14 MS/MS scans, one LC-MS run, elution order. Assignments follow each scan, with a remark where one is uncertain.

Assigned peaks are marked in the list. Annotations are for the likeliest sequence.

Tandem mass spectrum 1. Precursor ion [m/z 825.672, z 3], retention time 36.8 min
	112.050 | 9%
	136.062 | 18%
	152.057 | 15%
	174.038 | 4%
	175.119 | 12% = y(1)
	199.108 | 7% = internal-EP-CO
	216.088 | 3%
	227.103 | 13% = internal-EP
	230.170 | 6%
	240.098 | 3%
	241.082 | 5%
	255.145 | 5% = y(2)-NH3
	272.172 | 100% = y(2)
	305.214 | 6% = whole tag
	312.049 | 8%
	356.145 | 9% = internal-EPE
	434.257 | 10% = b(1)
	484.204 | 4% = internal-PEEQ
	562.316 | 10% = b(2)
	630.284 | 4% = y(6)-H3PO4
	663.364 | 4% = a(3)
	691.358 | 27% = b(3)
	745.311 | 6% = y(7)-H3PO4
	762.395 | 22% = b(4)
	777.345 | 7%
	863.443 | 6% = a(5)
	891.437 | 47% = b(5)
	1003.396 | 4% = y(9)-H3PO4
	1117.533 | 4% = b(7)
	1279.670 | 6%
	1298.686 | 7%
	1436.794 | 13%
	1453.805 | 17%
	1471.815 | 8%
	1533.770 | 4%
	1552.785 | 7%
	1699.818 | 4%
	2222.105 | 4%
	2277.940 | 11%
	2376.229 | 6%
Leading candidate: [+304.2071]-EQEAEPEEQEEDS[+79.9663]SSDPR
How sure: toss-up
Not ruled out: [+304.2071]-EQEAEPEEQEEDSSS[+79.9663]DPR - long shot; [+304.2071]-EQEAEPEEQEEDSS[+79.9663]SDPR - long shot
Localization is not certain.
Observed mass: 2473.994 Da

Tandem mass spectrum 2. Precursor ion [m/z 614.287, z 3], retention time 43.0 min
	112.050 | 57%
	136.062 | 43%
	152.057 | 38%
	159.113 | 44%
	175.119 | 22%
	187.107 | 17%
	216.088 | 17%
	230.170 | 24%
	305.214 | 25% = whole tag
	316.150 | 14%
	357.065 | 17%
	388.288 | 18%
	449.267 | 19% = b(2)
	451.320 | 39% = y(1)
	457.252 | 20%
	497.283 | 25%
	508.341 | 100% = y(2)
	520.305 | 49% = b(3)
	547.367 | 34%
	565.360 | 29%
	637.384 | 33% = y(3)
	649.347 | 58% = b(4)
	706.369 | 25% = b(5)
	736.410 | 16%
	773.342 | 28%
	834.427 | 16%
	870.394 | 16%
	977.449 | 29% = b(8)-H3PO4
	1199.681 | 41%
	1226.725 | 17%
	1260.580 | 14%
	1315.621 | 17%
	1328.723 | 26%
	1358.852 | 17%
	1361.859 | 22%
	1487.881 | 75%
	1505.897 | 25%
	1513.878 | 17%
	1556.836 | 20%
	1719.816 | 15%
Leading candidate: [+304.2071]-GSAEGSS[+79.9663]DEEGK[+304.2071]
How sure: toss-up
Not ruled out: [+304.2071]-GSAEGS[+79.9663]SDEEGK[+304.2071] - toss-up
Localization is not certain.
Observed mass: 1839.839 Da

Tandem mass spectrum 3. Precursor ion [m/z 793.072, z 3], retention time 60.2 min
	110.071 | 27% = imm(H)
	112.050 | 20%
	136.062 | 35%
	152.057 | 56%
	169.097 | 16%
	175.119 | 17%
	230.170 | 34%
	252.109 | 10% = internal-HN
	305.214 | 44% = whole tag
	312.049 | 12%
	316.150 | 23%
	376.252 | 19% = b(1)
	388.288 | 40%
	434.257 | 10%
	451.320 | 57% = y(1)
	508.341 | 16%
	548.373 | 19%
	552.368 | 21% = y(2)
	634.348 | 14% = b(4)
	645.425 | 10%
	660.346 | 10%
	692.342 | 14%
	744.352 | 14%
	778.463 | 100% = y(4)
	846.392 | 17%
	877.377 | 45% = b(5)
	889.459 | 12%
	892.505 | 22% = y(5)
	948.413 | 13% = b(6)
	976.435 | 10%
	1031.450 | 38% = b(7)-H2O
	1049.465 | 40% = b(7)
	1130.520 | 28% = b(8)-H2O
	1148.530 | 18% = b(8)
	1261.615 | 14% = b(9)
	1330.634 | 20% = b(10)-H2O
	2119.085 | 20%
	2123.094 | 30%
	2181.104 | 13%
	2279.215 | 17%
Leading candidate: [+304.2071]-ASGNY[+79.9663]ATVISHNPETK[+304.2071]
How sure: near certain
Calculated monoisotopic mass: 2376.1972 Da
Share of listed intensity explained: 53%
Observed mass: 2376.194 Da
Stretches of unproven order: S2-N4, S10-H11, P13-E14

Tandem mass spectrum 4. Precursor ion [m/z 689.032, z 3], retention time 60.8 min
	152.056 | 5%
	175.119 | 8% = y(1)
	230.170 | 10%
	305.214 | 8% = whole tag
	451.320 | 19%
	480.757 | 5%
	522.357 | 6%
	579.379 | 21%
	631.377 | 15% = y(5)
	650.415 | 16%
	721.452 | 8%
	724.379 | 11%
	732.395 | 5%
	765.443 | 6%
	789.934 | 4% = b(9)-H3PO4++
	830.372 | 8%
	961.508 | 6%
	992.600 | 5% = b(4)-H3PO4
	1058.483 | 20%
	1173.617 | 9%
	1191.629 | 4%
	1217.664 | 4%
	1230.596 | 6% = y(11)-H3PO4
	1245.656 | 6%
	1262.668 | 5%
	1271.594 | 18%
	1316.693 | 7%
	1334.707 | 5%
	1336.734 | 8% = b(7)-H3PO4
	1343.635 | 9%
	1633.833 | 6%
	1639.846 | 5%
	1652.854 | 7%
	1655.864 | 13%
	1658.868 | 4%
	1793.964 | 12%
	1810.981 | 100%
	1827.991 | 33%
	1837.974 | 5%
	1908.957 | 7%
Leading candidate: [+304.2071]-K[+304.2071]GES[+79.9663]QTDIEITR
How sure: toss-up
Not ruled out: [+304.2071]-K[+304.2071]GESQT[+79.9663]DIEITR - long shot
Localization is not certain.
Observed mass: 2064.074 Da

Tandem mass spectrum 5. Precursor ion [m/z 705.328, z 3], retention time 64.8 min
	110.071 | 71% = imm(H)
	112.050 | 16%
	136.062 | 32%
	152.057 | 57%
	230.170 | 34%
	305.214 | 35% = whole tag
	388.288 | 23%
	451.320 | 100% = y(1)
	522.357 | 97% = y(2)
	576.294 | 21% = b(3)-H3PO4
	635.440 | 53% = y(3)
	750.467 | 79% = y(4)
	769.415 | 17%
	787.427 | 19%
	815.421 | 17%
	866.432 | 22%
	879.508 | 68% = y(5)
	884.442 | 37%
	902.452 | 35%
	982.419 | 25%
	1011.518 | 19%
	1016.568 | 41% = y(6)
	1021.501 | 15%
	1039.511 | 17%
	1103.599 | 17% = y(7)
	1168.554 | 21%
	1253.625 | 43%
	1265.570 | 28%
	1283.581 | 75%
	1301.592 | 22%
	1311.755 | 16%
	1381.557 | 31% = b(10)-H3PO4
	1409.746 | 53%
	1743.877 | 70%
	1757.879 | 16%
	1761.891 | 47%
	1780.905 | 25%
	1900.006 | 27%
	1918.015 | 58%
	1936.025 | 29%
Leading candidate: [+304.2071]-SS[+79.9663]DGS[+79.9663]LSHEDLAK[+304.2071]
How sure: likely
Not ruled out: [+304.2071]-S[+79.9663]SDGS[+79.9663]LSHEDLAK[+304.2071] - long shot
Localization is not certain.
Observed mass: 2112.962 Da

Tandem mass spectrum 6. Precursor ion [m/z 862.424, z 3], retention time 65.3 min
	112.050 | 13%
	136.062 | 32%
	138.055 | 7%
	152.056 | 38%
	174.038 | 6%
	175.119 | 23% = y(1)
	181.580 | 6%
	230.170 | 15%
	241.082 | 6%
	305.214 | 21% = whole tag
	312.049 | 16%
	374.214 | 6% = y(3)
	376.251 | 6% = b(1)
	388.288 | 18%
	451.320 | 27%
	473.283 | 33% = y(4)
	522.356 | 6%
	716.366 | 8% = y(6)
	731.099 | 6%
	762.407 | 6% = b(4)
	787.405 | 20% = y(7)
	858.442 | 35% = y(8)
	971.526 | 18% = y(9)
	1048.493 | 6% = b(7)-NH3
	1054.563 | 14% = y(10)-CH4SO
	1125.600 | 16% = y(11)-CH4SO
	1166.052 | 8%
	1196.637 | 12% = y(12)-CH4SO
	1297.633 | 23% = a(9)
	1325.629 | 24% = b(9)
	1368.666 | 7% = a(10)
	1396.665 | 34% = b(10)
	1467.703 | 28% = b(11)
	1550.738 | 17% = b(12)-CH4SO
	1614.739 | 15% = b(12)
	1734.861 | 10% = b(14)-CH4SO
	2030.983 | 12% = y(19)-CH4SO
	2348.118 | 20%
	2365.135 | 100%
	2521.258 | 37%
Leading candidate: [+304.2071]-ADRDESSPYAAM[+15.9949]LAAQDVAQR
How sure: near certain
Calculated monoisotopic mass: 2584.2512 Da
Share of listed intensity explained: 52%
Observed mass: 2584.250 Da
Stretches of unproven order: D2-D4, E5-Y9, Q16-D17, A19-Q20

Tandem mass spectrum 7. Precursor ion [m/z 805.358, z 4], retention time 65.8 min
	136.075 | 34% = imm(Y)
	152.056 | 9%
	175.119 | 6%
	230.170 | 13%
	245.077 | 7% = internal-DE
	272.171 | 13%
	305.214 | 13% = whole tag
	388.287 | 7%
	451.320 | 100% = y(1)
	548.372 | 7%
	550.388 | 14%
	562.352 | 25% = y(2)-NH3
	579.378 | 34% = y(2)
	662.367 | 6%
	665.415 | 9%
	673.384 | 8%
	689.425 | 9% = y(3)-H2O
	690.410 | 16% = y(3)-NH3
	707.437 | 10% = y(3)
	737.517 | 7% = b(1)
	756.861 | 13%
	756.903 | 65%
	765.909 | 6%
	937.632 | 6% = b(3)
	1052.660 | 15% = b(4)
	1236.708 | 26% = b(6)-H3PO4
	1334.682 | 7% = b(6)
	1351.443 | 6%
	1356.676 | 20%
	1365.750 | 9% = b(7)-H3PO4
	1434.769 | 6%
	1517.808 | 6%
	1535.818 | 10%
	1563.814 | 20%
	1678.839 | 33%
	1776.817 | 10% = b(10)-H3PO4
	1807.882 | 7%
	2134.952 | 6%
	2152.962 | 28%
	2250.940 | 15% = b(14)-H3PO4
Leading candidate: [+304.2071]-K[+304.2071]SLDS[+79.9663]DES[+79.9663]EDEDDDYQQK[+304.2071]
How sure: very likely
Calculated monoisotopic mass: 3217.4047 Da
Share of listed intensity explained: 52%
Observed mass: 3217.403 Da
Stretches of unproven order: S2-L3, S5-D6, E7-Y15

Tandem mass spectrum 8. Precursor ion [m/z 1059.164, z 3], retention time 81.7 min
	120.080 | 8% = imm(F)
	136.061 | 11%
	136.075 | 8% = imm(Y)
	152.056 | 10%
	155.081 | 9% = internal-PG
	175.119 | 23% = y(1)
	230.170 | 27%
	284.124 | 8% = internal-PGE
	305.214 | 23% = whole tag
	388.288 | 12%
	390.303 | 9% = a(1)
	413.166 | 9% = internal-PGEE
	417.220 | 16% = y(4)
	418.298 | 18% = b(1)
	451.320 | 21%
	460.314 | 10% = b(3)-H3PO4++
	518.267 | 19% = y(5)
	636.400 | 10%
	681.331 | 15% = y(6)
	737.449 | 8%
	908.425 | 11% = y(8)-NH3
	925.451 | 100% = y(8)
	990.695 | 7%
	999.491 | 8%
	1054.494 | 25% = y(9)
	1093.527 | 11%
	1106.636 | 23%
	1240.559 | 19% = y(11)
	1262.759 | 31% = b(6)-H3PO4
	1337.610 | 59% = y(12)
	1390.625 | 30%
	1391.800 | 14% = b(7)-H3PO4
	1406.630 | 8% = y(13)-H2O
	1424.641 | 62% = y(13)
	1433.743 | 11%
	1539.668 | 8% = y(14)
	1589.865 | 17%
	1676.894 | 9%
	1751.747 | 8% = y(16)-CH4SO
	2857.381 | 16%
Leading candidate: [+304.2071]-LK[+304.2071]S[+79.9663]VEDEM[+15.9949]DSPGEEPFYTGQGR
How sure: near certain
Calculated monoisotopic mass: 3174.4714 Da
Share of listed intensity explained: 69%
Observed mass: 3174.470 Da
Stretches of unproven order: K2-M8, G12-E13, P15-F16, G19-G21

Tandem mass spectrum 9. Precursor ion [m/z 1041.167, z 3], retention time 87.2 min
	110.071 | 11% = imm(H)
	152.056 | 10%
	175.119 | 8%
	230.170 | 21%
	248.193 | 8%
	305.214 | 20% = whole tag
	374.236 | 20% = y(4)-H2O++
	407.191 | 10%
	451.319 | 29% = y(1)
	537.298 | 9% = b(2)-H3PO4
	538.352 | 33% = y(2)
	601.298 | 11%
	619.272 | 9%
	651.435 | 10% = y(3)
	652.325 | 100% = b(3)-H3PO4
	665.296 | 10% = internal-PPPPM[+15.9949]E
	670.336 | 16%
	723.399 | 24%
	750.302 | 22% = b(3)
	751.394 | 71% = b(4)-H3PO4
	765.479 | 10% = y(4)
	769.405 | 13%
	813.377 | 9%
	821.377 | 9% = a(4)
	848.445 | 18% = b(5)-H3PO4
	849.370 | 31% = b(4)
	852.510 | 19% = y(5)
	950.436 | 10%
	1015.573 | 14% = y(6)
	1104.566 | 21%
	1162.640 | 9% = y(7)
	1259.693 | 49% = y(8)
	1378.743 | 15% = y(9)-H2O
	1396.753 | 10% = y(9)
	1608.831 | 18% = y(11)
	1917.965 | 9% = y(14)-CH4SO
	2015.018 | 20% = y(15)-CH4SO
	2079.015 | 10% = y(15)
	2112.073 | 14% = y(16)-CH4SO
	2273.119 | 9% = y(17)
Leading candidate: [+304.2071]-S[+79.9663]YDVPPPPM[+15.9949]EPDHPFYSNISK[+304.2071]
How sure: near certain
Calculated monoisotopic mass: 3120.4801 Da
Share of listed intensity explained: 78%
Observed mass: 3120.479 Da
Stretches of unproven order: S1-D3, P7-E10, P11-D12

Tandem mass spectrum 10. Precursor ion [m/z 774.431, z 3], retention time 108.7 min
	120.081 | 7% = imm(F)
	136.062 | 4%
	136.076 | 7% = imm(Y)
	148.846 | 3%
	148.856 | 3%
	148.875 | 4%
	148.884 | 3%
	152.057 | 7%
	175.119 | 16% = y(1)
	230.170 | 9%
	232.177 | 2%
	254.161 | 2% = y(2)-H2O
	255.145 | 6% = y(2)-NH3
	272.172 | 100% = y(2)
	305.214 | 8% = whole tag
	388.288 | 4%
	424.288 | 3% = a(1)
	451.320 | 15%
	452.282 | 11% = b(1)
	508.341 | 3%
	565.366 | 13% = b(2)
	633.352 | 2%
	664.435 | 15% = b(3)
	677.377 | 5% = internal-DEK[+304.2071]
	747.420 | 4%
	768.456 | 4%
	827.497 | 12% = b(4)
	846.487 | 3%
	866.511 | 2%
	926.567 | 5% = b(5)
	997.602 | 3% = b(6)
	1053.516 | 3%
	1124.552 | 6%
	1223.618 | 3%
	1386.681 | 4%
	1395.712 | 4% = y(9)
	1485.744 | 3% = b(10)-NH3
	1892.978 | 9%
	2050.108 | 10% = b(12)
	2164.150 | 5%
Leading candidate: [+304.2071]-FLVYVANFDEK[+304.2071]DPR
How sure: near certain
Calculated monoisotopic mass: 2320.2713 Da
Share of listed intensity explained: 69%
Observed mass: 2320.271 Da
Stretches of unproven order: N7-D12

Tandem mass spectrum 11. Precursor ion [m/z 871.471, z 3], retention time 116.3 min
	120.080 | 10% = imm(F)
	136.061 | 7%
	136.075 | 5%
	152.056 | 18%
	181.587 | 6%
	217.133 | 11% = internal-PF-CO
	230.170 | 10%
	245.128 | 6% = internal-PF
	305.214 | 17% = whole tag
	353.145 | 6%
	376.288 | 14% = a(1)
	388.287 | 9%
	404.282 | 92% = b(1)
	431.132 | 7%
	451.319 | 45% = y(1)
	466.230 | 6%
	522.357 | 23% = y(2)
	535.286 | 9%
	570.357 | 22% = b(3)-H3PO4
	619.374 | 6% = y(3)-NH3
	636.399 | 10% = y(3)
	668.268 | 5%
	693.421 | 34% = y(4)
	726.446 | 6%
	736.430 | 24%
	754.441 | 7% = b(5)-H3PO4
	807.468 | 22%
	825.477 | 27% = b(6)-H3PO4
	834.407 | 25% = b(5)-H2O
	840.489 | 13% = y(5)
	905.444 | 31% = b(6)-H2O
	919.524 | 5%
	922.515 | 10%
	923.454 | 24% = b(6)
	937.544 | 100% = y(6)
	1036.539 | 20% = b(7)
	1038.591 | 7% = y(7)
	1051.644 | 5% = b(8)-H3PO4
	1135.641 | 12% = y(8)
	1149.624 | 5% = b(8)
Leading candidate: [+304.2071]-VPS[+79.9663]PSALLVDNPTPFGNAK[+304.2071]
How sure: near certain
Calculated monoisotopic mass: 2611.3908 Da
Share of listed intensity explained: 79%
Observed mass: 2611.391 Da
Stretches of unproven order: P2-A6, V9-N11

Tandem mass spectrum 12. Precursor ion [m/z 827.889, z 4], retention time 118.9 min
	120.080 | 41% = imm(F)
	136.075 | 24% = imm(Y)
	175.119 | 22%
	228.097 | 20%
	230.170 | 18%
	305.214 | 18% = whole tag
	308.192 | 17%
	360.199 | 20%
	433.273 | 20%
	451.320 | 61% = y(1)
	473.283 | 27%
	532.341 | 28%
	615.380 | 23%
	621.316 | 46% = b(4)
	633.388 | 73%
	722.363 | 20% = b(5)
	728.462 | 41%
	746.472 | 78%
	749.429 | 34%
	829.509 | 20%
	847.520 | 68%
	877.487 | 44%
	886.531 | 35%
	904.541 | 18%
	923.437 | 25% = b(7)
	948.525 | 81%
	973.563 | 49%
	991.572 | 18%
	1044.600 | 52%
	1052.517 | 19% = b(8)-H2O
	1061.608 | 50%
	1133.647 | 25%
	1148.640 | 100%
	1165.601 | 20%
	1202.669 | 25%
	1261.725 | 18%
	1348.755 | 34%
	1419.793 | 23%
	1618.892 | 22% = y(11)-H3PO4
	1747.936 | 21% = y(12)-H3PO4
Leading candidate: [+304.2071]-GSGDTSNFDDYEEEEIRVSIT[+79.9663]EK[+304.2071]
How sure: long shot
Not ruled out: [+304.2071]-GSGDTSNFDDYEEEEIRVS[+79.9663]ITEK[+304.2071] - long shot; [+304.2071]-GSGDTSNFDDY[+79.9663]EEEEIRVSITEK[+304.2071] - long shot
Localization is not certain.
Observed mass: 3307.527 Da

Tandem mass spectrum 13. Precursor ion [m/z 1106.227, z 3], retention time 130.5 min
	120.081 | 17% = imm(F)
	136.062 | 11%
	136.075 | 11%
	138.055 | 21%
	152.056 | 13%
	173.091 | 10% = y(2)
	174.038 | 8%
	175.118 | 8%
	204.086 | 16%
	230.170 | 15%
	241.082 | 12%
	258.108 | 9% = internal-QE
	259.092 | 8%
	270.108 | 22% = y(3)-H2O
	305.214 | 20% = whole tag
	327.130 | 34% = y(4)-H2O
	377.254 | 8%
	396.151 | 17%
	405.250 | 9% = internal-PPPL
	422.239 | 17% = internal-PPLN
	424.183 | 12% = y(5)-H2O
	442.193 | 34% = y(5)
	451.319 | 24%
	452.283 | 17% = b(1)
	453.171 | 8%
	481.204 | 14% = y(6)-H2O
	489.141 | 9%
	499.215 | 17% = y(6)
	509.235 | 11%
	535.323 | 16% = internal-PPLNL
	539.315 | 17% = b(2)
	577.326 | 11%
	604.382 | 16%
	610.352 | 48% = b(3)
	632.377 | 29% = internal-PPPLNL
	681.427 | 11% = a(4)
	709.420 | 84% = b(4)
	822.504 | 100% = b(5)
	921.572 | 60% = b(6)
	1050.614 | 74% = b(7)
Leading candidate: [+304.2071]-FSAVLVEPPPLNLPSAGLS[+79.9663]SQELSGPGDGP
How sure: long shot
Not ruled out: [+304.2071]-FSAVLVEPPPLNLPSAGLSS[+79.9663]QELSGPGDGP - long shot; [+304.2071]-FSAVLVEPPPLNLPS[+79.9663]AGLSSQELSGPGDGP - long shot; [+304.2071]-FSAVLVEPPPLNLPSAGLSSQELS[+79.9663]GPGDGP - long shot
Localization is not certain.
Observed mass: 3315.659 Da

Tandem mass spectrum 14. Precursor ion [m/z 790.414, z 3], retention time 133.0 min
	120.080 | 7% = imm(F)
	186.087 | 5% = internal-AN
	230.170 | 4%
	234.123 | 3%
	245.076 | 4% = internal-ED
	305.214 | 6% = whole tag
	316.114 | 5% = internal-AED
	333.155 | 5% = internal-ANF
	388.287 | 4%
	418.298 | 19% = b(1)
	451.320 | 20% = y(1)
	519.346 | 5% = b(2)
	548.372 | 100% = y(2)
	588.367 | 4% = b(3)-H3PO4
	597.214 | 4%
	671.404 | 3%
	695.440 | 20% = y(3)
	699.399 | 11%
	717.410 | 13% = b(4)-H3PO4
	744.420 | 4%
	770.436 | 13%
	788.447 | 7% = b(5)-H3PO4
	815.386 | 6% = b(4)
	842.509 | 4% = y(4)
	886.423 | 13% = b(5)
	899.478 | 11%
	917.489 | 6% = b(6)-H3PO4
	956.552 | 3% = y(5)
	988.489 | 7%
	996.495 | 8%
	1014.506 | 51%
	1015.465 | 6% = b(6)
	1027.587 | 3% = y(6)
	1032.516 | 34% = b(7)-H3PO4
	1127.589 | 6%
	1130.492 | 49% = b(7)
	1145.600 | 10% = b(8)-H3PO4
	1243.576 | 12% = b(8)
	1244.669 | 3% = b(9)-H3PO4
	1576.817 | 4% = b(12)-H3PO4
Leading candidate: [+304.2071]-ITS[+79.9663]EAEDLVANFFPK[+304.2071]
How sure: near certain
Calculated monoisotopic mass: 2368.2213 Da
Share of listed intensity explained: 74%
Observed mass: 2368.220 Da
Stretches of unproven order: S3-E4

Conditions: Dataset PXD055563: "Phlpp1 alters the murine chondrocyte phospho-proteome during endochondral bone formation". The sample material stems from Mus musculus. The study asks whether the phosphatases Phlpp1 and Phlpp2 regulate endochondral ossification and how their loss changes chondrocyte signaling. Chondrocytes from wild type, Phlpp1-/-, Phlpp2-/- and Phlpp1/2 double knockout mice were profiled by TMTpro-multiplexed total and phospho-proteomics, alongside transcriptomics. Experimental condition: material: chondrocytes; extract: phosphopeptide enriched (Fe-NTA); fraction: 06. The proteins had been digested by trypsin. The mass spectrometer was Orbitrap Fusion Lumos.